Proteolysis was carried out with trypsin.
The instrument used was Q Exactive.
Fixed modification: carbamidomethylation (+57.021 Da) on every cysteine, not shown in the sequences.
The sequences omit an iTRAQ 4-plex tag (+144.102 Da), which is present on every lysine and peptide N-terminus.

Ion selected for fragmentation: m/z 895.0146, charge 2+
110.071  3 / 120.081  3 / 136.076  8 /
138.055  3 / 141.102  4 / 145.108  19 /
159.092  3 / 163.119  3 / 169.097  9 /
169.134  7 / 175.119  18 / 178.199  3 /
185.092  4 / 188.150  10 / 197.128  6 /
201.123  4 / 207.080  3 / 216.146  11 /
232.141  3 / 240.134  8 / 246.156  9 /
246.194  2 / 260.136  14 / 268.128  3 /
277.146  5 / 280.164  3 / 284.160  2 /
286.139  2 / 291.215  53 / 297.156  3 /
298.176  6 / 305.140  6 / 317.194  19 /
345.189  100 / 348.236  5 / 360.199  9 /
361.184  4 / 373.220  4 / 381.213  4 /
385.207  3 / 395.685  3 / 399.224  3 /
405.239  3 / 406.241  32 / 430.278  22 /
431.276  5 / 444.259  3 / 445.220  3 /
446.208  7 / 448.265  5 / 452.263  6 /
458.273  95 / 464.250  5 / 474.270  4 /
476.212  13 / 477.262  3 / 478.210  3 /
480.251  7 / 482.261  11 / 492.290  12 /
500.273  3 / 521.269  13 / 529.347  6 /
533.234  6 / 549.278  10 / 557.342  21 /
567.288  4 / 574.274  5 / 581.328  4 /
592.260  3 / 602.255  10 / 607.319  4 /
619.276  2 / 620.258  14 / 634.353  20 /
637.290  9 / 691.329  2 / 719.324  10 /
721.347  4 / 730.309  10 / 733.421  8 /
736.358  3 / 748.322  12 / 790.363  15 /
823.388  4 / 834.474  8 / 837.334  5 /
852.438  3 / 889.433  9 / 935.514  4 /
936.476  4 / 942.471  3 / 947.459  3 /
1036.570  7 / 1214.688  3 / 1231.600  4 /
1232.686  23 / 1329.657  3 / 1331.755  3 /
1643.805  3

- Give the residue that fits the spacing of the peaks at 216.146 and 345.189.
  Gap of 129.043 observed, consistent with residue mass 129.043 for glutamate (E).

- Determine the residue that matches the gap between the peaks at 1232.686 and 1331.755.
  Delta = 99.069; match: valine (V) (residue mass 99.068).

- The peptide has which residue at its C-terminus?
  K (lysine).

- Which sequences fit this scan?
  AEIVPVTTTVLDDK
Conf.: very strong
Next best: none found

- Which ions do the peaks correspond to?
  y1 (291.215) | y2 (406.241) | y3 (521.269) | y4 (634.353) | y5 (733.421) | y6 (834.474) | y7 (935.514) | y8 (1036.570) | y10 (1232.686) | y11 (1331.755) | b1 (216.146) | b2 (345.189) | b3 (458.273) | b4 (557.342) | a1 (188.150) | a2 (317.194) | a3 (430.278) | a4 (529.347) | VP-CO internal (169.134) | VP internal (197.128) | VT internal (201.123) | PVT-H2O internal (280.164) | PVT internal (298.176) | PVTT internal (399.224) | PVTTT internal (500.273) | tag ion (145.108)